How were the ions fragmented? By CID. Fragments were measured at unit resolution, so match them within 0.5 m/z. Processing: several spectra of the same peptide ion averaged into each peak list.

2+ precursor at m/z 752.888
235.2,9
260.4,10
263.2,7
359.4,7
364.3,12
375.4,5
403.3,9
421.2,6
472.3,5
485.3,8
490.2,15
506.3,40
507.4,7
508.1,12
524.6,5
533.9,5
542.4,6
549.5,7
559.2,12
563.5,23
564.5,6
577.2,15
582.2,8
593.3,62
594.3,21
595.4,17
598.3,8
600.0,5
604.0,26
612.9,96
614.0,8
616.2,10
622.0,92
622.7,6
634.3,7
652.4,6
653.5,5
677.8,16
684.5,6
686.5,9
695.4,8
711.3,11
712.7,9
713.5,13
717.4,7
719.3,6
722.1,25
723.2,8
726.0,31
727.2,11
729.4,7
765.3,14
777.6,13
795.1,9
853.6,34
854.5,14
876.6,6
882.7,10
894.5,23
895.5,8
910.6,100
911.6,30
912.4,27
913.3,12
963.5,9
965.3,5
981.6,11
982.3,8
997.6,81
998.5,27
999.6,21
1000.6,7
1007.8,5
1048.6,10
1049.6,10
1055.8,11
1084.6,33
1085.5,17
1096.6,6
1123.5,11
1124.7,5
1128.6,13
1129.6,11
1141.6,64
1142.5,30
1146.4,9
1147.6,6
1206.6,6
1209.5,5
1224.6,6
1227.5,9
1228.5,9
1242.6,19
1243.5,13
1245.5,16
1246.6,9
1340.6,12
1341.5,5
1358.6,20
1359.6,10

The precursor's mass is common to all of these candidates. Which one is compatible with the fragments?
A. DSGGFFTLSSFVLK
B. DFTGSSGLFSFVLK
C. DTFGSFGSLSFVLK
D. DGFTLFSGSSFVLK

B: DFTGSSGLFSFVLK. The b and y ions that match come to 12 for A, 25 for B, 18 for C and 14 for D.

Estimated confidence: 99%
What each peak is: 910.6 (y8+), 622.0 (y12++), 997.6 (y9+), 1141.6 (y11+), 593.3 (y5+), 506.3 (y4+), 853.6 (y7+), 1084.6 (y10+), 1142.5 (y11+ M+1), 911.6 (y8+ M+1), 998.5 (y9+ M+1), 894.5 (b9-H2O+), 594.3 (y5+ M+1), 1358.6 (b13+), 1242.6 (y12+), 1085.5 (y10+ M+1), 1245.5 (b12+), 577.2 (b6-H2O+), 490.2 (b5-H2O+), 765.3 (b8+), 854.5 (y7+ M+1), 1128.6 (b11-H2O+), 1243.5 (y12+ M+1), 364.3 (b3+), 1340.6 (b13-H2O+), 508.1 (b5+), 1129.6 (b11-H2O+ M+1), 260.4 (y2+), 1359.6 (b13+ M+1), 1227.5 (b12-H2O+), 1246.6 (b12+ M+1), 403.3 (b4-H2O+), 235.2 (a2+), 1146.4 (b11+), 1228.5 (b12-H2O+ M+1), 695.4 (y13++), 895.5 (b9-H2O+ M+1), 263.2 (b2+), 359.4 (y3+), 507.4 (y4+ M+1), 634.3 (b7-H2O+), 1224.6 (y12-H2O+), 652.4 (b7+), 421.2 (b4+), 1147.6 (b11+ M+1), 1341.5 (b13-H2O+ M+1)